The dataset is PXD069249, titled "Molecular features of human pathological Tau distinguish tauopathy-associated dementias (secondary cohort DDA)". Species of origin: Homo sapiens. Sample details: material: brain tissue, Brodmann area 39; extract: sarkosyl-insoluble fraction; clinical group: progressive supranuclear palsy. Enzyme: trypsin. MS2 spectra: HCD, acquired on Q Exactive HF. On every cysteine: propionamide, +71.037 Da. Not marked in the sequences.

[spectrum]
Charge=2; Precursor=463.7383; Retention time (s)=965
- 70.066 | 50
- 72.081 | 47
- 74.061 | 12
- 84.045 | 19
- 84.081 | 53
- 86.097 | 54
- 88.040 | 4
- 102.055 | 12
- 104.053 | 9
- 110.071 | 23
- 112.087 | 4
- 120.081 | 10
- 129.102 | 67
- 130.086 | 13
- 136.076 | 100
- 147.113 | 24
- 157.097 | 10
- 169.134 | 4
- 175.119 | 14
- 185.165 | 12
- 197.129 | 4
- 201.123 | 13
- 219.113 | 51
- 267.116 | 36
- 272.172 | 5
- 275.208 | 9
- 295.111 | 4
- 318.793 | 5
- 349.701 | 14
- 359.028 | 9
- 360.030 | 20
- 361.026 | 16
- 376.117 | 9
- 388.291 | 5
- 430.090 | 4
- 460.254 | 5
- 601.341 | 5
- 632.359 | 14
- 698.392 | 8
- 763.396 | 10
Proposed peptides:
#1 YMEDLKK (high, 99%)
Mods: none | Formula: C41H67N9O13S | Calculated monoisotopic mass: 925.4579 Da | Mass error: +4.5 ppm | Explained intensity: 56% | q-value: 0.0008 | Protein's organism: Homo sapiens | Measured neutral mass: 925.462 Da
Fragment ions: {"y1": 147.113, "y2": 275.208, "y3": 388.291, "y5": 632.359, "y6": 763.396, "b2": 295.111, "y1-H2O": 129.102, "y1-NH3": 130.086, "a2": 267.116, "internal MED": 376.117, "imm(E-H2O)": 84.045, "imm(K-NH3)": 84.081, "imm(L/I)": 86.097, "imm(D)": 88.040, "imm(E)": 102.055, "imm(M)": 104.053, "imm(Y)": 136.076}